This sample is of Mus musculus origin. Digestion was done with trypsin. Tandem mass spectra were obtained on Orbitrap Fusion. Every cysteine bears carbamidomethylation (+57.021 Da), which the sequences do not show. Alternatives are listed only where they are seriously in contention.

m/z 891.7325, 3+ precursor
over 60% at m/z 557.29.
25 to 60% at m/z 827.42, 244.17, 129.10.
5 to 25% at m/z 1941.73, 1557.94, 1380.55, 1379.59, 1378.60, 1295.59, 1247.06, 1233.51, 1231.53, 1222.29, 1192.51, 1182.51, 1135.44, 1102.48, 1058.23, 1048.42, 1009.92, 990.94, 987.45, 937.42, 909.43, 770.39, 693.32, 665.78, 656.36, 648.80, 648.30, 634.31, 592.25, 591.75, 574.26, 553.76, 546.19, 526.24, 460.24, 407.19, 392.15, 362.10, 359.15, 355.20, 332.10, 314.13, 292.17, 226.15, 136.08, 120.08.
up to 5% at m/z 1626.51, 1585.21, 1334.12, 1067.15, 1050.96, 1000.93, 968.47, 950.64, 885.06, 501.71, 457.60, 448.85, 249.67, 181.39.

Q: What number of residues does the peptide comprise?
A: Peptide length = 23 residues.

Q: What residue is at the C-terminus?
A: It is lysine (K).

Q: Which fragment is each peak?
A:
y2	244.17
y4	460.24
y5	557.29
y6	656.36
y7	770.39
y8	827.42
y9	987.45
y10	1102.48
y11	1231.53
y12	1378.60
y17^2	990.94
b2	292.17
b3	407.19
b6	693.32
b9^2	526.24
b10	1182.51
b10^2	591.75
b11	1295.59
b11^2	648.30
y1-H2O	129.10
y2-H2O	226.15
y3-H2O	355.20
y22-NH3^2	1247.06
int PSE	314.13
int CGN	332.10
int KDD	359.15
int DDM	362.10
F immonium	120.08
Y immonium	136.08

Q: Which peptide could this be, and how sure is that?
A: YKDSAQKDDMIFEDCGNVPSEPK
How sure: confident, 99%

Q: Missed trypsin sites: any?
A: The peptide has 2, after K2 and K7.